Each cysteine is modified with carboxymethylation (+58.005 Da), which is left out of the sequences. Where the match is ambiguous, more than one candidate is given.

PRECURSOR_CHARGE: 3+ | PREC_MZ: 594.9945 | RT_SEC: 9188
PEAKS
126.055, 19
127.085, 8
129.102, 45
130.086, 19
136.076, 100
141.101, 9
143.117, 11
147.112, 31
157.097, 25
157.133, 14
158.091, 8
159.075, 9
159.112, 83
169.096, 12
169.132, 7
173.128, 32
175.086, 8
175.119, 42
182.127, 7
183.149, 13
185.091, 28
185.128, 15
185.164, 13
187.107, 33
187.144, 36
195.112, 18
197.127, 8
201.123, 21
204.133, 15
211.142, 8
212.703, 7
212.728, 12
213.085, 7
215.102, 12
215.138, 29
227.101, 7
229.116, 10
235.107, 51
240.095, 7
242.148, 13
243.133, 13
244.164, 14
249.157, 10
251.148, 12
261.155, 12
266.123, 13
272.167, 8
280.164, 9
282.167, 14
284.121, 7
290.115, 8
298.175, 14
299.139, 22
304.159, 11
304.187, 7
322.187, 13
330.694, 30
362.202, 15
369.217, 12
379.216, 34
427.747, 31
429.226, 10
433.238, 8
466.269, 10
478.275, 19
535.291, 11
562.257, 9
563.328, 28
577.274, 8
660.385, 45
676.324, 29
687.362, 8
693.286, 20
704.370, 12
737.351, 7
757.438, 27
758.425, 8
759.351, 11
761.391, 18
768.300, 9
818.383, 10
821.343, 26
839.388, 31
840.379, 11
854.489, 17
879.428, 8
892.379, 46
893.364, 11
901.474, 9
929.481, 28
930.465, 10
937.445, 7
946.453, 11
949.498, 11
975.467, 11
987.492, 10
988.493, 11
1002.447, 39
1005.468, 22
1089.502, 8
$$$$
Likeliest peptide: AGHLVGPEPAPPPPPPPR
Confidence in the match: 0.99
Precursor error: +2.2 ppm
Backbone bonds with an ion: 13 of 17
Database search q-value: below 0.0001
Protein match: Catenin delta 2 (CTNND2, A0A8I3W5R6)
Stretches of unproven order: A1-H3, P7-E8, P9-A10
Fragment assignments: y1-17 (158.091), y1 (175.119), b3 (266.123), y2 (272.167), y5(2+) (282.167), internal-GPE (284.121), y6-17(2+) (322.187), y6(2+) (330.694), y3 (369.217), b4 (379.216), y8(2+) (427.747), y4 (466.269), b5 (478.275), b6 (535.291), y5 (563.328), y6 (660.385), y7 (757.438), b8 (761.391), y8 (854.489), b10 (929.481)
Probably mixed in: SPLAQMEEER (2+, m/z 595.28): b2 (185.091), b3 (298.175), y2 (304.159), y5 (693.286), y6 (821.343), y7 (892.379), y8 (1005.468)

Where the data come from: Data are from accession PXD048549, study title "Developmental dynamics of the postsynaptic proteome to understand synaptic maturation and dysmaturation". The study's record names Callithrix jacchus and Mus musculus. Sample conditions: health: normal; time: adult; extract: postsynaptic density fraction. The digest was prepared with trypsin. The instrument in this experiment was Q Exactive HF-X; ions were fragmented by HCD.